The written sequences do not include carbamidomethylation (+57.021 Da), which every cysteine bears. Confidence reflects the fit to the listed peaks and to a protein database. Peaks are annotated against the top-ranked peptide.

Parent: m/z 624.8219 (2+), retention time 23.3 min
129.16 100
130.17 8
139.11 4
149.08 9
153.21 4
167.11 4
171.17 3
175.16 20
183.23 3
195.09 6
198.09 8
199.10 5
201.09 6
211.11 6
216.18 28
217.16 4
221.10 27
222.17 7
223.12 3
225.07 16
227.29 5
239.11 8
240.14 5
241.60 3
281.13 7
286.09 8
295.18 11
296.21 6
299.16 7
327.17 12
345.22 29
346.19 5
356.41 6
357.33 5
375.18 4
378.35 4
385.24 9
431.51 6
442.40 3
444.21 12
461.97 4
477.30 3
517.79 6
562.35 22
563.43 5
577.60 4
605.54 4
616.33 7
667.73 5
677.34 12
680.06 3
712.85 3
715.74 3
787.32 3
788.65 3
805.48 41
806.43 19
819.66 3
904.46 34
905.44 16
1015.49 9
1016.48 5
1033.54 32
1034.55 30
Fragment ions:
175.16,y1+
562.35,y4+
677.34,y5+
805.48,y6+
904.46,y7+
1033.54,y8+
216.18,b2+
345.22,b3+
444.21,b4+
1015.49,y8-H2O+
198.09,b2-H2O+
327.17,b3-H2O+
563.43,y4+ M+1
806.43,y6+ M+1
905.44,y7+ M+1
Sequence: SKEVQDMQKR (confidence 99%)
Modifications: none; Formula: C50H89N17O18S; Matched intensity: 42%; Order not shown by the fragments: S1-K2, M7-K9

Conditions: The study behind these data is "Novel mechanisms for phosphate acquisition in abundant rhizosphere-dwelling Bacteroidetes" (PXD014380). The sample was prepared from Flavobacterium sp. 316. Conditions of this sample: strain: DSM2064 (UW101); treatment: phosphate replete; dose: 1.4 mM KH2PO4; medium: Minimal A medium with glucose. The peptides result from digestion with trypsin. Measurements were performed with Orbitrap Fusion ETD as the instrument. Fragment tolerance: 0.5 m/z.